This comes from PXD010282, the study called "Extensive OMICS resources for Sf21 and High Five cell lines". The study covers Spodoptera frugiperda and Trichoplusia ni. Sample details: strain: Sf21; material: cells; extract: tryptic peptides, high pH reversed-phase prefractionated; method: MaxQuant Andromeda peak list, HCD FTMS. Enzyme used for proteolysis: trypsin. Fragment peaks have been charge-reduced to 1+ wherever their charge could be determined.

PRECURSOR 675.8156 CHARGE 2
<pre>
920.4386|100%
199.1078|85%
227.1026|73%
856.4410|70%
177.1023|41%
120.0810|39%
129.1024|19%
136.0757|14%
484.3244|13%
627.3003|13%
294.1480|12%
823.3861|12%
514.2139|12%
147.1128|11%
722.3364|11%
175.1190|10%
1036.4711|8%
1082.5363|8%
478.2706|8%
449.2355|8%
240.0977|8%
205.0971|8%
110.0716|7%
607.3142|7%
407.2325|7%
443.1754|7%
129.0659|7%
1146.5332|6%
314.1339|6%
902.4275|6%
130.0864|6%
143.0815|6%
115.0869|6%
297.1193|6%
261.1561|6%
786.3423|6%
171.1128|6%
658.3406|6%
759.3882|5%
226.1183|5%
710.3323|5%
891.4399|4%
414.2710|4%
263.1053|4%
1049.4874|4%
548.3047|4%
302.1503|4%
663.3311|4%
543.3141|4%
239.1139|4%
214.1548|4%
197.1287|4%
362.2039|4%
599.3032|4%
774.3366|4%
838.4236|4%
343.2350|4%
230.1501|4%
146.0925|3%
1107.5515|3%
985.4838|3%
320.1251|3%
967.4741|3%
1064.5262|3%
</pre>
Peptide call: GFPEPTDEALM[+15.9949]K (confident, 99%)
Mods: oxidation on M11
Calculated mass: 1349.6173 Da
Mass error: -0.5 ppm
Source protein: Uncharacterized protein LOC118280922 isoform X4 (LOC118280922, A0A9R0F1B4)
Residues: 1077-1088
Peak annotations:
<pre>
920.4386|100% y8
199.1078|85% unknown
227.1026|73% unknown
856.4410|70% y8-CH4SO
177.1023|41% a2
120.0810|39% Imm-F
129.1024|19% y1-H2O
136.0757|14% unknown
484.3244|13% unknown
627.3003|13% internal-PTDEAL
294.1480|12% y2
823.3861|12% y7
514.2139|12% internal-PTDEA
147.1128|11% y1
722.3364|11% y6
175.1190|10% unknown
1036.4711|8% unknown
1082.5363|8% y10-CH4SO
478.2706|8% y4
449.2355|8% unknown
240.0977|8% unknown
205.0971|8% b2
110.0716|7% unknown
607.3142|7% y5
407.2325|7% y3
443.1754|7% internal-EPTD
129.0659|7% unknown
1146.5332|6% y10
314.1339|6% internal-PTD
902.4275|6% y8-H2O
130.0864|6% y1-NH3
143.0815|6% unknown
115.0869|6% unknown
297.1193|6% unknown
261.1561|6% unknown
786.3423|6% unknown
171.1128|6% unknown
658.3406|6% y6-CH4SO
759.3882|5% y7-CH4SO
226.1183|5% unknown
710.3323|5% unknown
891.4399|4% unknown
414.2710|4% y4-CH4SO
263.1053|4% unknown
1049.4874|4% y9
548.3047|4% unknown
302.1503|4% b3
663.3311|4% unknown
543.3141|4% y5-CH4SO
239.1139|4% unknown
214.1548|4% unknown
197.1287|4% unknown
362.2039|4% unknown
599.3032|4% unknown
774.3366|4% unknown
838.4236|4% unknown
343.2350|4% y3-CH4SO
230.1501|4% y2-CH4SO
146.0925|3% unknown
1107.5515|3% unknown
985.4838|3% y9-CH4SO
320.1251|3% unknown
967.4741|3% unknown
1064.5262|3% unknown
</pre>